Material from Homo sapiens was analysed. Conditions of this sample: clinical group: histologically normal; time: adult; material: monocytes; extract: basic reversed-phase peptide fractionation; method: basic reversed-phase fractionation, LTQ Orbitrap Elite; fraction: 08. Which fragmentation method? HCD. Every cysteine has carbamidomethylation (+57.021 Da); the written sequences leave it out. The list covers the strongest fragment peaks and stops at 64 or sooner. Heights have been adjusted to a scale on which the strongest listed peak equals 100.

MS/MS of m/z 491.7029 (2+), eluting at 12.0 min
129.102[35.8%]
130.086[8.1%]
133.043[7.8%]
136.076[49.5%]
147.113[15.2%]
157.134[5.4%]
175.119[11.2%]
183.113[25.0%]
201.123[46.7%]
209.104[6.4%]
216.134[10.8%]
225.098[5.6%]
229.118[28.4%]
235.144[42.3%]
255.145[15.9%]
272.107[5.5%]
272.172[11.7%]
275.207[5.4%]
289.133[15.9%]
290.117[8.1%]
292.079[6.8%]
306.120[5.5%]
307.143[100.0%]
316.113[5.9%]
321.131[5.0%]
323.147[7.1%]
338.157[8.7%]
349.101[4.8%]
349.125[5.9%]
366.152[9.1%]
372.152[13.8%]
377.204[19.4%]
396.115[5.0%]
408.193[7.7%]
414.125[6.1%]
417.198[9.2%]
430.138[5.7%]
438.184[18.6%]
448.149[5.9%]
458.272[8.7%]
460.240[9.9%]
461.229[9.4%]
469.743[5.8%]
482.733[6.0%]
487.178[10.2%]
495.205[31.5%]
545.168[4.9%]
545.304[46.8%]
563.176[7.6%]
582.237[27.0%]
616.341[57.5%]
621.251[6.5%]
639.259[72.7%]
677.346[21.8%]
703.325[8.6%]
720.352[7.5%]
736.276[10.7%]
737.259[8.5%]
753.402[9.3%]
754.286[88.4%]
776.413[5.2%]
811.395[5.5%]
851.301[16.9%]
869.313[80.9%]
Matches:
- IDN[Deamidated]GSGMCK	firm, 99%
Modifications: deamidation on N3; Monoisotopic mass: 981.3896 Da; Matched intensity: 54%; Bonds covered: 8 of 8; Measured neutral mass: 981.391 Da; Order not fixed by the main ion series: none
Assigned peaks:
129.102 → y1-H2O
130.086 → y1-NH3
133.043 → imm. C(cam)
147.113 → y1
201.123 → a2
229.118 → b2
289.133 → y2-H2O
290.117 → y2-NH3
292.079 → int(MC)
307.143 → y2
349.101 → int(GMC)
438.184 → y3
495.205 → y4
582.237 → y5
621.251 → y6-H2O
639.259 → y6
736.276 → y7-H2O
737.259 → y7-NH3
754.286 → y7
851.301 → y8-H2O
869.313 → y8